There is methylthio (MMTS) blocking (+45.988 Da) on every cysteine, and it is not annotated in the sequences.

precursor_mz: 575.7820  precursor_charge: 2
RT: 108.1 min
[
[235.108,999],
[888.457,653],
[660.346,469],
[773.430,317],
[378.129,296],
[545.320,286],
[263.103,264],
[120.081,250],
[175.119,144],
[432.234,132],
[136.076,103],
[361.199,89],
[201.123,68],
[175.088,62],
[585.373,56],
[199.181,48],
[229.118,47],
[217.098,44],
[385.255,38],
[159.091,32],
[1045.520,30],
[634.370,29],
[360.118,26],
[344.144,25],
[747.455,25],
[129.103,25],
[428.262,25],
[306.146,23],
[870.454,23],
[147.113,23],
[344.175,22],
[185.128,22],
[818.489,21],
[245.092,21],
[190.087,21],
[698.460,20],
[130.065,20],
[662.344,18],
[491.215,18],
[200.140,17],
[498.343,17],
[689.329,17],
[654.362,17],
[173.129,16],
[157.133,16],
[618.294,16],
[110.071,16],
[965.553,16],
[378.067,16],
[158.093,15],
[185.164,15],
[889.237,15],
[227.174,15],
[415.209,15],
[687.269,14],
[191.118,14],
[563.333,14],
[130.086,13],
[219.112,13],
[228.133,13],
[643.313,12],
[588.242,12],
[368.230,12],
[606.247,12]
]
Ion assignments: {"a2+": 235.108, "y7+": 888.457, "y5+": 660.346, "y6+": 773.430, "b3+": 378.129, "y4+": 545.320, "b2+": 263.103, "imm F": 120.081, "y1+": 175.119, "y3+": 432.234, "y2+": 361.199, "int(DL-CO)": 201.123, "int(DL)": 229.118, "imm W": 159.091, "b3-H2O+": 360.118, "int(DLD)": 344.144, "y7-H2O+": 870.454, "y2-NH3+": 344.175, "b2-H2O+": 245.092, "b4+": 491.215, "y1-NH3+": 158.093, "y3-NH3+": 415.209}
Likeliest peptide: DFDLDLAWR
Posterior probability: 0.99
Precursor mass error: +3.5 ppm
Explained intensity: 81%
Protein's organism: Rattus norvegicus
Order taken from the database: D1-F2
Probably co-isolated: LAFALAFLQR [z=2] - b2+ 185.128, y4+ 563.333, y5+ 634.370, y6+ 747.455, y7+ 818.489, y8+ 965.553

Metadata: Sample organism: Rattus norvegicus. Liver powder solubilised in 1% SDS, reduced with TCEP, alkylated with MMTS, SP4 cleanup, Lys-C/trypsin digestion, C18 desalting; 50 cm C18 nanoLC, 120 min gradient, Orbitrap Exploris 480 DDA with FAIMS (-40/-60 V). Sample conditions: strain: BXH6 recombinant inbred; material: liver; genotype: wild type. Peptides were generated by digestion with trypsin. Instrument used: Orbitrap Exploris 480. Fragmentation used: HCD.